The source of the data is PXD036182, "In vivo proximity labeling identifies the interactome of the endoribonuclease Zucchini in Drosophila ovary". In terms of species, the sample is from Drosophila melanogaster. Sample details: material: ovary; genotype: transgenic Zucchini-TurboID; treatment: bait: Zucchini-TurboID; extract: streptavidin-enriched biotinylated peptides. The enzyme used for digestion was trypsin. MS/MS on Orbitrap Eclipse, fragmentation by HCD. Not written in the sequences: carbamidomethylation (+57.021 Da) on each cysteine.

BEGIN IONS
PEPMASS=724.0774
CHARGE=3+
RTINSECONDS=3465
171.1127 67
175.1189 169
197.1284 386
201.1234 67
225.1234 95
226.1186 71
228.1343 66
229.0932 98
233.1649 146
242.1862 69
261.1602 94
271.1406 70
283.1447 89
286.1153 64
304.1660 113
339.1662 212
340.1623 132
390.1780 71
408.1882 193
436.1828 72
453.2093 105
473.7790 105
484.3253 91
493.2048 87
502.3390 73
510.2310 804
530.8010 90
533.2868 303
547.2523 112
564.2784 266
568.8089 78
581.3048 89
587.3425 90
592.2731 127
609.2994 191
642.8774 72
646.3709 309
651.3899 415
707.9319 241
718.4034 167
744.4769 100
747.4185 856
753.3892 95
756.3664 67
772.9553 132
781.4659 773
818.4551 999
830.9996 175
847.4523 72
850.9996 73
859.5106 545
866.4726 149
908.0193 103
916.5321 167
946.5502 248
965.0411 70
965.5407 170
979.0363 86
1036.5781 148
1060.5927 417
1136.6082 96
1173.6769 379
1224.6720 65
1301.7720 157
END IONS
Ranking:
1. (-17.03)-QINNGVFIKLNKATINMLR: 0.99
Formula: C97H164N28O26S; Calculated monoisotopic mass: 2169.2092 Da; Precursor error: +0.5 ppm; Matched intensity: 83%; Protein: Large ribosomal subunit protein uL30 (RpL7, P32100); Location: 119-137; Neutral mass: 2169.210 Da
Identified fragments:
175.1189  y1
533.2868  y4
646.3709  y5
747.4185  y6
818.4551  y7
946.5502  y8
473.7790  y8(2+)
1060.5927  y9
530.8010  y9(2+)
1173.6769  y10
587.3425  y10(2+)
1301.7720  y11
651.3899  y11(2+)
707.9319  y12(2+)
781.4659  y13(2+)
830.9996  y14(2+)
859.5106  y15(2+)
916.5321  y16(2+)
225.1234  b2
339.1662  b3
453.2093  b4
510.2310  b5
609.2994  b6
756.3664  b7
1224.6720  b11
642.8774  y11-17(2+)
772.9553  y13-17(2+)
850.9996  y15-17(2+)
908.0193  y16-17(2+)
965.0411  y17-17(2+)
436.1828  b4-17
493.2048  b5-17
592.2731  b6-17
197.1284  a2
581.3048  a6
718.4034  parent-17(3+)
228.1343  int IN
229.0932  int NN
233.1649  int FI-28
242.1862  int IK
261.1602  int FI
271.1406  int NGV
286.1153  int NNG
304.1660  int GVF
484.3253  int KLNK
502.3390  int FIKL